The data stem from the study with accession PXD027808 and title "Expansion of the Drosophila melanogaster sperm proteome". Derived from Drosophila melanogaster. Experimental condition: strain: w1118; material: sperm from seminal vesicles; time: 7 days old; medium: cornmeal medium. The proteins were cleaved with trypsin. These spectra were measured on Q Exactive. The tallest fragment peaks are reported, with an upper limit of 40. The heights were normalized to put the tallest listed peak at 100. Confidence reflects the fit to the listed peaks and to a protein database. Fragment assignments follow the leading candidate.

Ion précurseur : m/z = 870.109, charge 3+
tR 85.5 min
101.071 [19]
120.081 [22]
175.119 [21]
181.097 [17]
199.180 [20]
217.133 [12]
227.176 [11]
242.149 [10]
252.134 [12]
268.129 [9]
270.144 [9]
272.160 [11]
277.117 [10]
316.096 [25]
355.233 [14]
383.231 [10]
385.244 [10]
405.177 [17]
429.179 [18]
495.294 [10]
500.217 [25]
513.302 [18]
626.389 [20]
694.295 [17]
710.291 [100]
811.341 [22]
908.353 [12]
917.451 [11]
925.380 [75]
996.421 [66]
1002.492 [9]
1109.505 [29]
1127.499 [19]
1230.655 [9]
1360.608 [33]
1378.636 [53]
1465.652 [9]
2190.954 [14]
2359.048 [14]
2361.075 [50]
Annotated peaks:
y1: 175.12
y5: 710.29
y6: 811.34
y7: 925.38
y8: 996.42
y9: 1109.51
y12: 1378.64
b2: 227.18
b3: 355.23
b5: 513.30
b6: 626.39
b11: 1230.66
y7-NH3: 908.35
b5-H2O: 495.29
a2: 199.18
internal LQ: 242.15
internal PTA-H2O: 252.13
internal PTA: 270.14
internal SAI: 272.16
internal FE: 277.12
internal PTAL: 383.23
internal FEQ: 405.18
Q immonium: 101.07
F immonium: 120.08
Best match: LLQSAIFEQISPTALANTPYC[+57.0215]DR
Certainty: 99%
Formula: C115H182N30O37S
Cleavages seen: 11 of 22
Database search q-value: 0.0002
Neutral mass: 2607.305 Da
Residues the ladder does not order: S4-A5, F7-S11, P12-A14, P19-D22